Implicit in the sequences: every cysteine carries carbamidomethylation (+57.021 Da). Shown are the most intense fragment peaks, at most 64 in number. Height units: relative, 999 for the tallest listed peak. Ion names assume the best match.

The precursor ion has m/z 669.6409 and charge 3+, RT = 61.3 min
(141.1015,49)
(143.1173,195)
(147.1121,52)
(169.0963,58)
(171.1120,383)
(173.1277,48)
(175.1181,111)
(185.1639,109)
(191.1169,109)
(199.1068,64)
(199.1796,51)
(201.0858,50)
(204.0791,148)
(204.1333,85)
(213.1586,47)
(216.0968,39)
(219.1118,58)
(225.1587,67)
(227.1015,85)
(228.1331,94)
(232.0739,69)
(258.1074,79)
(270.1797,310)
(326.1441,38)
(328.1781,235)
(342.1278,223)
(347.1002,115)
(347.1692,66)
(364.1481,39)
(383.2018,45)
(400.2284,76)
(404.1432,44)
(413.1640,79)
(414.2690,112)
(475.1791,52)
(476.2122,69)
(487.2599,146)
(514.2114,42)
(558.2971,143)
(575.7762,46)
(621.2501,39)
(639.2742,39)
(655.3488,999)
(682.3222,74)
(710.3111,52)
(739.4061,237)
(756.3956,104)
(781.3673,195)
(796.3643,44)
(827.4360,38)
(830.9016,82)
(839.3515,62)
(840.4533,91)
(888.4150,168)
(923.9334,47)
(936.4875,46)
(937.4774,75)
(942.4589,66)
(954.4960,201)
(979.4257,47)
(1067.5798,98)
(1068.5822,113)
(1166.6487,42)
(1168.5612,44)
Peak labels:
- 175.1181: y1 +R
- 400.2284: y3 +PQ
- 487.2599: y4 +S
- 558.2971: y5 +A
- 655.3488: y6 +P
- 328.1781: y6^2+
- 756.3956: y7 +T
- 827.4360: y8 +A
- 942.4589: y9 +D
- 1168.5612: y11 +PE
- 219.1118: b2 +AF
- 347.1692: b3 +Q
- 476.2122: b4 +E
- 639.2742: b5 +Y
- 710.3111: b6 +A
- 839.3515: b7 +E
- 383.2018: y3-17
- 575.7762: y11-18^2+
- 191.1169: a2
- 342.1278: PED internal
- 364.1481: EYA internal
- 413.1640: PEDA internal
- 514.2114: PEDAT internal
Rank 1: AFQEYAEPEDATPASPQR [99%]
Elemental formula: C87H127N23O32; Mass error: -0.4 ppm; Cleavages seen: 14 of 17; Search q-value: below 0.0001; Protein's organism: Sparus aurata; Precursor neutral mass: 2005.901 Da

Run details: Origin (species): Sparus aurata. The digest was prepared with trypsin. Instrument used: Q Exactive.